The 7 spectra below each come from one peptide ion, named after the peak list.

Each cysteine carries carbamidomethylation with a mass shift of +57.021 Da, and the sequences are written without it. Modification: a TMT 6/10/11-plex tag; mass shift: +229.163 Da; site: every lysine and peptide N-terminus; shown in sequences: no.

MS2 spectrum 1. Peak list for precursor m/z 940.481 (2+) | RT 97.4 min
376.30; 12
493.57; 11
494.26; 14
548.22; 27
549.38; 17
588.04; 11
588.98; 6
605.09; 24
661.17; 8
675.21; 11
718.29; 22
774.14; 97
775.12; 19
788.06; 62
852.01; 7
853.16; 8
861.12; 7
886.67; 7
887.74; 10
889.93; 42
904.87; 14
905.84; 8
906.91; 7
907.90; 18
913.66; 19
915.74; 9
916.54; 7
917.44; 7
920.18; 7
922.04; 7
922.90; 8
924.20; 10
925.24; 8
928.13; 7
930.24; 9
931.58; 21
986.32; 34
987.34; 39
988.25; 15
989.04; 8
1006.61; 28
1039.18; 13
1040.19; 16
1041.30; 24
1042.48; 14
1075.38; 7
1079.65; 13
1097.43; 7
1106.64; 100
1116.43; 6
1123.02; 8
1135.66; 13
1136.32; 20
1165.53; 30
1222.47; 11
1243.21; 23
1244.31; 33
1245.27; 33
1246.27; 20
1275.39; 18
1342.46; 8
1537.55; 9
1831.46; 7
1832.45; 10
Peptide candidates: {"IFDISWDPYQPNR": "90%"}
Mods: only the fixed ones; Residues the ladder does not order: F2-D3, W6-D7, P8-R13
Interpreted peaks: 1106.64 -> b(7); 774.14 -> y(6); 605.09 -> b(3); 718.29 -> b(4); 931.58 -> precursor-H2O^2+; 775.12 -> y(6) M+1; 1275.39 -> y(10); 1537.55 -> y(12); 1075.38 -> y(8)

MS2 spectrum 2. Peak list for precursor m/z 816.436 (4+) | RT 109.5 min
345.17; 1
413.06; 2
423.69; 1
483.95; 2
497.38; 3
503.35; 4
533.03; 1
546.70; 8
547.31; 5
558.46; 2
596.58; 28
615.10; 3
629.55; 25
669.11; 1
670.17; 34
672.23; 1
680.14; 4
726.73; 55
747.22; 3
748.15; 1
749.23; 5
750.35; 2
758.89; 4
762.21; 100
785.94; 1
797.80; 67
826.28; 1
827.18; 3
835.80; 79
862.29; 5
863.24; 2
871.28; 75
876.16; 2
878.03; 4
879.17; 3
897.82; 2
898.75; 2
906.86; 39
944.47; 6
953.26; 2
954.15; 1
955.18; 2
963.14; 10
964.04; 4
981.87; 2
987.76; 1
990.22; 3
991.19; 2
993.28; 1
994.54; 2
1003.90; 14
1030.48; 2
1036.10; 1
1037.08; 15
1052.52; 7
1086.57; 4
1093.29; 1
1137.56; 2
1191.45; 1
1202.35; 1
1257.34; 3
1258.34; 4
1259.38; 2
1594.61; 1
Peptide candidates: {"TAEFAPFVVFIAAPTITPGLNEDESLQR": "99%"}
Mods: only the fixed ones; Residues the ladder does not order: T1-A5, P6-V8, P14-I16, P18-E22, D23-R28
Interpreted peaks: 762.21 -> b(12)^2+; 835.80 -> y(15)^2+; 871.28 -> y(16)^2+; 797.80 -> b(13)^2+; 726.73 -> b(11)^2+; 906.86 -> y(17)^2+; 670.17 -> b(10)^2+; 596.58 -> b(9)^2+; 629.55 -> y(11)^2+; 1003.90 -> b(17)^2+; 963.14 -> y(18)^2+; 546.70 -> b(8)^2+; 749.23 -> b(5); 680.14 -> y(12)^2+; 747.22 -> y(6); 953.26 -> b(16)^2+; 750.35 -> b(5) M+1; 748.15 -> y(6) M+1

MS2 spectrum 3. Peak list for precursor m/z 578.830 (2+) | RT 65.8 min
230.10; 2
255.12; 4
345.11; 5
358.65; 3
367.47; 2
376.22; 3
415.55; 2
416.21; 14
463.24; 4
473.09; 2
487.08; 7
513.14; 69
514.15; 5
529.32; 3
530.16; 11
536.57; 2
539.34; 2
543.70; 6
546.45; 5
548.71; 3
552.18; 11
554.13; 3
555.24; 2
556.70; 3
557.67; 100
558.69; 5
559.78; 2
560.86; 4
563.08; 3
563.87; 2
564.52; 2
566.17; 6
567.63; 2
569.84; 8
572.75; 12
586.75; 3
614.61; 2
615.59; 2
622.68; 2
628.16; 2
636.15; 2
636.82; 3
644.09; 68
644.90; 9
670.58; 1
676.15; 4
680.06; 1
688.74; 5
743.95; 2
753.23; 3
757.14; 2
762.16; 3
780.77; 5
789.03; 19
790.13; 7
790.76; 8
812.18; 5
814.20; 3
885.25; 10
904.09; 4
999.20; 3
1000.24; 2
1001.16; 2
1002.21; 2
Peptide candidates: {"DALDLGAPR": "98%"}
Mods: only the fixed ones; Residues the ladder does not order: L5-G6, P8-R9
Interpreted peaks: 513.14 -> y(5); 644.09 -> b(4); 416.21 -> b(2); 885.25 -> b(7); 644.90 -> b(4) M+1; 345.11 -> b(1); 514.15 -> y(5) M+1; 812.18 -> y(8); 814.20 -> b(6); 529.32 -> b(3)

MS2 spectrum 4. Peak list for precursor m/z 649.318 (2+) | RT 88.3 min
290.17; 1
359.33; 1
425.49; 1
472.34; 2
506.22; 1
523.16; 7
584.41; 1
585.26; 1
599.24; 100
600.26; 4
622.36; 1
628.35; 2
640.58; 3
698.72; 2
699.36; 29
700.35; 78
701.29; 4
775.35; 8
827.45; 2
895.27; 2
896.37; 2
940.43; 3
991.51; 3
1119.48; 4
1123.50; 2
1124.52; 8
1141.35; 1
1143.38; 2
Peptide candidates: {"EGFIVSEQC": "90%"}
Mods: only the fixed ones; Residues the ladder does not order: E1-V5, S6-E7
Interpreted peaks: 775.35 -> b(5); 523.16 -> y(4); 1119.48 -> b(8); 640.58 -> precursor-H2O^2+; 991.51 -> b(7)

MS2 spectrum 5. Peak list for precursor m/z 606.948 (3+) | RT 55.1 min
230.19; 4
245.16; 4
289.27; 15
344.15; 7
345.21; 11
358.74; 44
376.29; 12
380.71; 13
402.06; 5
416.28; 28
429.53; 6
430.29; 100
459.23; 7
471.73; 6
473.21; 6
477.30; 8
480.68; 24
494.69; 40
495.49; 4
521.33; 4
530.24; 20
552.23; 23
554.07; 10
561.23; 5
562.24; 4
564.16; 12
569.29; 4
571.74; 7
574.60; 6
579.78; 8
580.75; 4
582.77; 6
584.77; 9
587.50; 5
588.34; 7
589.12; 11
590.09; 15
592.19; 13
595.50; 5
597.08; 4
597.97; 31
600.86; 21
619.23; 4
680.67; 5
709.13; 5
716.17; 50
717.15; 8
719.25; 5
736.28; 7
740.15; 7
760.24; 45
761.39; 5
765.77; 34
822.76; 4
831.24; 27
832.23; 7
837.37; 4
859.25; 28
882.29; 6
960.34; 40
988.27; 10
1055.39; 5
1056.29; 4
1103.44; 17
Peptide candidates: {"SCDPAVEDPCGLNR": "99%"}
Mods: only the fixed ones; Residues the ladder does not order: S1-C2
Interpreted peaks: 430.29 -> b(6)^2+; 716.17 -> y(6); 760.24 -> b(5); 358.74 -> y(6)^2+; 960.34 -> y(8); 494.69 -> b(7)^2+; 765.77 -> b(12)^2+; 416.28 -> y(7)^2+; 859.25 -> b(6); 831.24 -> y(7); 480.68 -> y(8)^2+; 552.23 -> b(8)^2+; 530.24 -> y(9)^2+; 1103.44 -> b(8); 289.27 -> y(2) or a(1); 380.71 -> b(5)^2+; 592.19 -> b(3); 564.16 -> a(3); 345.21 -> b(4)^2+; 988.27 -> b(7); 477.30 -> b(2); 717.15 -> y(6) M+1; 832.23 -> y(7) M+1; 680.67 -> b(10)^2+; 402.06 -> y(3); 761.39 -> b(5) M+1; 822.76 -> b(13)^2+; 619.23 -> y(5)

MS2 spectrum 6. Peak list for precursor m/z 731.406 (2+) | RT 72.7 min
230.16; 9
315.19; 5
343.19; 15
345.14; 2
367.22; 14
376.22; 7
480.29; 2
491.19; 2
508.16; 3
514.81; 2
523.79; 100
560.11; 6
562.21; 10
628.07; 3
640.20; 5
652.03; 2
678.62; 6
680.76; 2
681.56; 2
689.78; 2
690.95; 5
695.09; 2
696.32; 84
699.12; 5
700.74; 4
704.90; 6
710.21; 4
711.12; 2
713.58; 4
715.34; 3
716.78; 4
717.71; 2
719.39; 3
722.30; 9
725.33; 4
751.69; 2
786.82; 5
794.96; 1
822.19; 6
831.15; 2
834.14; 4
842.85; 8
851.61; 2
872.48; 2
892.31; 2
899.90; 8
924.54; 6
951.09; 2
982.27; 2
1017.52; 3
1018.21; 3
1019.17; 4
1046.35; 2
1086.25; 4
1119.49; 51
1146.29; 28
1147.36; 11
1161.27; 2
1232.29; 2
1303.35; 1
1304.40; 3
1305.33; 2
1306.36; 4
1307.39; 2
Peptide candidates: {"LPAEMEGEK": "95%"}
Mods: only the fixed ones; Residues the ladder does not order: P2-E4, M5-E6, G7-E8
Interpreted peaks: 1119.49 -> y(8); 343.19 -> b(1); 562.21 -> y(3); 722.30 -> precursor-H2O^2+; 376.22 -> y(1); 822.19 -> y(5); 315.19 -> a(1); 640.20 -> b(4); 1086.25 -> b(8)

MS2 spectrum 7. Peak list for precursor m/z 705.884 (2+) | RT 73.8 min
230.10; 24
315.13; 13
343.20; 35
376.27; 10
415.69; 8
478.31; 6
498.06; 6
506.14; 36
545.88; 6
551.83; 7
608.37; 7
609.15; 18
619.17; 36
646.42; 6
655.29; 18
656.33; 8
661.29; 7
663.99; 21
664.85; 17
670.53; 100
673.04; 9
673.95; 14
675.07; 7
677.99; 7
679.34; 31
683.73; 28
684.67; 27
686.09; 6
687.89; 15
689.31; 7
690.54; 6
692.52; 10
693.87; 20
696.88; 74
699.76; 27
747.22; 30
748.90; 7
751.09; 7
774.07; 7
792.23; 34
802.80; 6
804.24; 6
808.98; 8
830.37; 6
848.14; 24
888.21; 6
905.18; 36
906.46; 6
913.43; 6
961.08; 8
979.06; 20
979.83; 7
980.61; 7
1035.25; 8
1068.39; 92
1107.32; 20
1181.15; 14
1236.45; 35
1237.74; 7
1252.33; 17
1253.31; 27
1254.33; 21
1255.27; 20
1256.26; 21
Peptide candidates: {"LYIQTMQER": "99%"}
Mods: only the fixed ones; Residues the ladder does not order: M6-Q7
Interpreted peaks: 1068.39 -> y(8); 696.88 -> precursor-H2O^2+; 905.18 -> y(7); 619.17 -> b(3); 506.14 -> b(2); 343.20 -> b(1); 1236.45 -> b(8); 792.23 -> y(6); 747.22 -> b(4); 848.14 -> b(5); 663.99 -> y(5); 1107.32 -> b(7); 315.13 -> a(1); 774.07 -> y(6)-H2O; 830.37 -> b(5)-H2O; 545.88 -> y(4)-NH3; 888.21 -> y(7)-NH3

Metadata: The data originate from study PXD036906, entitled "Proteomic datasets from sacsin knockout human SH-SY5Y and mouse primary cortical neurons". Material from Mus musculus was analysed. Cleavage enzyme: trypsin. These are CID spectra. Fragment m/z values are accurate only to about 0.5.